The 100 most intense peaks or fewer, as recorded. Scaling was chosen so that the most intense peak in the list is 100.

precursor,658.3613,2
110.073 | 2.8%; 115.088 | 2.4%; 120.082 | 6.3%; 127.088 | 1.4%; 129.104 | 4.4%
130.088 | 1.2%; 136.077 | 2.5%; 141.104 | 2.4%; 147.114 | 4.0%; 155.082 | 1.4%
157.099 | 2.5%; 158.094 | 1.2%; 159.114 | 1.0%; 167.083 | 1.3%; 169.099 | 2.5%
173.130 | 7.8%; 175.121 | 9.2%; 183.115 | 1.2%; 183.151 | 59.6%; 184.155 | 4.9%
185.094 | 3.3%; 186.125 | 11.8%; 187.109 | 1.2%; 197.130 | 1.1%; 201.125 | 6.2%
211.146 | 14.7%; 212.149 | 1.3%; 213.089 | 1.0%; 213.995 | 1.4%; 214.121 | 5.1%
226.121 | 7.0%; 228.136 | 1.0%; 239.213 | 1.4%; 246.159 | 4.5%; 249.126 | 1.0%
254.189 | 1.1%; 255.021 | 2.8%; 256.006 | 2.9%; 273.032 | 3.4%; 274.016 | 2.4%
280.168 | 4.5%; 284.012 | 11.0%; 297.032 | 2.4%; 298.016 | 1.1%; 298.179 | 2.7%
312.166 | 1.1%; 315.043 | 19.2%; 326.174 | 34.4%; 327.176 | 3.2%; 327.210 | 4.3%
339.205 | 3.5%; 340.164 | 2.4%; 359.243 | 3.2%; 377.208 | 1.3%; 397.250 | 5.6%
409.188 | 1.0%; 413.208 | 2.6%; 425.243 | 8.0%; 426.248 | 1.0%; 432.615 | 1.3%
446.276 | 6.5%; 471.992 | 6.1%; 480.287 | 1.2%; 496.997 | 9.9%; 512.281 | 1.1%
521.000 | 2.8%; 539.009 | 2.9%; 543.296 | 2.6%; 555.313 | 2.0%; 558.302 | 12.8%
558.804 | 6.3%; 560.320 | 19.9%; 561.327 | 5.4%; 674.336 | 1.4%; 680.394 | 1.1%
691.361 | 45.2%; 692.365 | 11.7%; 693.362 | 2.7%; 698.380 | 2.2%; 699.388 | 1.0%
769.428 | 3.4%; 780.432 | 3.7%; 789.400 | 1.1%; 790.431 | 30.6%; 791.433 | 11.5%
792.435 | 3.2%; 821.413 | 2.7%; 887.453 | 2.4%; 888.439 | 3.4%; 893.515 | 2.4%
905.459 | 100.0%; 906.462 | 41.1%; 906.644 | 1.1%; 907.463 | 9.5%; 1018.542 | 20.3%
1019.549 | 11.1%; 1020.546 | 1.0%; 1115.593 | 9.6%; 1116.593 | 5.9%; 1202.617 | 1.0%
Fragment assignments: 175.121 y1, 246.159 y2, 359.243 y3, 446.276 y4, 560.320 y5, 691.361 y6, 790.431 y7, 905.459 y8, 1018.542 y9, 1115.593 y10, 558.302 y10(2+), 201.125 b2, 298.179 b3, 158.094 y1-17, 543.296 y5-17, 674.336 y6-17, 887.453 y8-18, 888.439 y8-17, 183.115 b2-18, 280.168 b3-18, 173.130 a2, 157.099 int(SP-28), 167.083 int(SP-18), 183.151 int(PI-28), 185.094 int(SP), 211.146 int(PI), 326.174 int(PID), 413.208 int(SPID), 425.243 int(PIDV), 184.155 int(PI-28) iso1, 212.149 int(PI) iso1, 327.176 int(PID) iso1, 426.248 int(PIDV) iso1, 558.804 y10(2+) iso1, 561.327 y5 iso1, 692.365 y6 iso1, 693.362 y6 iso2, 791.433 y7 iso1, 792.435 y7 iso2, 906.462 y8 iso1, 907.463 y8 iso2, 1019.549 y9 iso1, 1020.546 y9 iso2, 1116.593 y10 iso1
Candidate peptides:
1. ISPIDVMNSIAR | high
Precursor error: +8.7 ppm; Species: Homo sapiens; Neutral mass: 1314.708 Da

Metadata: Sample source (organism): Homo sapiens. Fragment ions were generated by HCD.